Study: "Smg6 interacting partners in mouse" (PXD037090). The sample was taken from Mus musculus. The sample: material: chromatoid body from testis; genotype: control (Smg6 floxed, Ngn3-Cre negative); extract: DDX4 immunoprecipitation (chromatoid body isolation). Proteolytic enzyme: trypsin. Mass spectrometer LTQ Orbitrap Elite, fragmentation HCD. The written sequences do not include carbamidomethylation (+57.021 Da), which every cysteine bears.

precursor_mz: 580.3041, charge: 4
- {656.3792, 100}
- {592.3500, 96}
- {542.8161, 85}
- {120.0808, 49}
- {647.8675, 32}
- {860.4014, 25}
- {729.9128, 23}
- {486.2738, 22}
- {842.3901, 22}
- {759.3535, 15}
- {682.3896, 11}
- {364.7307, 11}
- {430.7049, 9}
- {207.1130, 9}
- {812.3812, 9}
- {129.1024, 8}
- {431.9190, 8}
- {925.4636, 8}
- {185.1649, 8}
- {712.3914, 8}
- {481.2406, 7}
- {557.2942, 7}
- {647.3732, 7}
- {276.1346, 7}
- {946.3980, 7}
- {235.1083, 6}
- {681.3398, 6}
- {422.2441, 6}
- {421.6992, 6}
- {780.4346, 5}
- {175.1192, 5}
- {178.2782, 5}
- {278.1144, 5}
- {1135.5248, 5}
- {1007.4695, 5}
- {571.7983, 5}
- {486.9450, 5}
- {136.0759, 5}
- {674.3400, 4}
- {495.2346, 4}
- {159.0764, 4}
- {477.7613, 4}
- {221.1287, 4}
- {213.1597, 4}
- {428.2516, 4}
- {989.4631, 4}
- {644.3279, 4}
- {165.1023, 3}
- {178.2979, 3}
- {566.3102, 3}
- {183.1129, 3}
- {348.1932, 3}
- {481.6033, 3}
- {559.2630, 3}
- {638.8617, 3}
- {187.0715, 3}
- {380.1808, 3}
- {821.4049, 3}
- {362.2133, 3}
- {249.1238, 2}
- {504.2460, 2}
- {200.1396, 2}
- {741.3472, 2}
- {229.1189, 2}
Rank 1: DAKLESDTFQVLQDVANRLR - probable, 90%
PTMs: none | Chemical formula: C99H164N30O34 | Theoretical neutral mass: 2317.2026 Da | Matched intensity: 82% | Bonds covered: 13 of 19 | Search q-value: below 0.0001 | From protein: transketolase (Tktl2, A0A0R4J2A3) | Protein's organism: Mus musculus | Order taken from the database: D1-A2, K3-L4, V15-L19
Peaks accounted for:
F immonium 120.08
a2 159.08
y1 175.12
internal VL-CO 185.16
b2 187.07
internal AK 200.14
internal VL 213.16
internal TF-CO 221.13
internal TF 249.12
internal FQ 276.13
y9³⁺ 362.21
y6²⁺ 364.73
b7²⁺ 380.18
b8-H2O²⁺ 421.70
y7²⁺ 422.24
b4 428.25
b8²⁺ 430.70
y8-NH3²⁺ 477.76
y8²⁺ 486.27
y12³⁺ 486.95
b9-H2O²⁺ 495.23
y9²⁺ 542.82
b5 557.29
b10-H2O²⁺ 559.26
y10²⁺ 592.35
b6 644.33
y11-H2O²⁺ 647.37
y11-NH3²⁺ 647.87
y11²⁺ 656.38
b12²⁺ 674.34
y12²⁺ 729.91
b7-H2O 741.35
b7 759.35
y13²⁺ 780.43
b8-H2O 842.39
b8 860.40
b9-H2O 989.46
b9 1007.47
b10 1135.52